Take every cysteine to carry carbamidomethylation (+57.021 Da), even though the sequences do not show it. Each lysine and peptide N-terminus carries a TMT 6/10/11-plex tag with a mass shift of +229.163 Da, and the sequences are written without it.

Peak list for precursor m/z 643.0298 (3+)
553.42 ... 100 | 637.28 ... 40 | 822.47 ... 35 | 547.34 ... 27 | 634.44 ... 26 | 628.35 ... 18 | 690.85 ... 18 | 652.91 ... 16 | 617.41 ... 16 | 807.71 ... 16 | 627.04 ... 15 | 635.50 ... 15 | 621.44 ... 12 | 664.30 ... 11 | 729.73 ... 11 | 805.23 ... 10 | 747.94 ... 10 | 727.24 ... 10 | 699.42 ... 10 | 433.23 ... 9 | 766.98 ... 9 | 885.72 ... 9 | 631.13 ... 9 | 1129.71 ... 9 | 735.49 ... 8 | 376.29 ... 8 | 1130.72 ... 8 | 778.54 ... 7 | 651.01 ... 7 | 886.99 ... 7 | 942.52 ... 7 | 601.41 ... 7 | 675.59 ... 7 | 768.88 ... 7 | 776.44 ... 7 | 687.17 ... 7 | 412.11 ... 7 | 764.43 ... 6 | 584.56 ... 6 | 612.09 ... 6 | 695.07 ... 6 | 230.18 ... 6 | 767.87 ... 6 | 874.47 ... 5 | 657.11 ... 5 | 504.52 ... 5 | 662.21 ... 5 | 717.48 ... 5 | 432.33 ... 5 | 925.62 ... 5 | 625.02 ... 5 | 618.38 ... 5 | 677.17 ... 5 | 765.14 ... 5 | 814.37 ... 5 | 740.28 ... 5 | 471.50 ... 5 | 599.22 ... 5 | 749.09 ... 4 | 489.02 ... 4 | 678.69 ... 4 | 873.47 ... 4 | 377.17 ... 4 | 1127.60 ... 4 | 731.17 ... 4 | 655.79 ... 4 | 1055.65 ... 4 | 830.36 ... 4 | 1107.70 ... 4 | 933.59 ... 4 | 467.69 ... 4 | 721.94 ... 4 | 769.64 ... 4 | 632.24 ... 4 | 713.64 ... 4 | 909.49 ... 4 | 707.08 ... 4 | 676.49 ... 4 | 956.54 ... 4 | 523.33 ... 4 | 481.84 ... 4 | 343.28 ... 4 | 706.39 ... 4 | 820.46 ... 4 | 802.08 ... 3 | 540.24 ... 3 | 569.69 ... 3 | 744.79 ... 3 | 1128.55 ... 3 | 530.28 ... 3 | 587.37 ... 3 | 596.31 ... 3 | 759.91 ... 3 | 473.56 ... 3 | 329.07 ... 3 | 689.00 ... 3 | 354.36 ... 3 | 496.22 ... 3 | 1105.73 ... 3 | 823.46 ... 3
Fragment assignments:
- 376.29: y1
- 433.23: y2
- 547.34: y3
- 822.47: y5
- 1107.70: y8
- 820.46: b5
- 933.59: b6
- 1105.73: b8
- 553.42: b8++
- 627.04: b9++
- 690.85: b10++
- 747.94: b11++
- 637.28: precursor-H2O+++
- 823.46: y5 isotope
Match: RSFSIIGDFQNGK
Probability correct: 0.99
Modifications: only the fixed ones
Molecular formula: C81[13C]8H141N21[15N]2O24
Precursor error: -2.8 ppm
From protein: von Willebrand factor (VWF, P04275)
Taxon: Homo sapiens
Neutral mass: 1926.068 Da
Residues the ladder does not order: R1-I5, G7-D8

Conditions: The sample analysed here came from Homo sapiens. Enzymatic digestion was performed using trypsin. Setup: Orbitrap Fusion, CID. The fragment scans are low resolution (about ±0.5 m/z).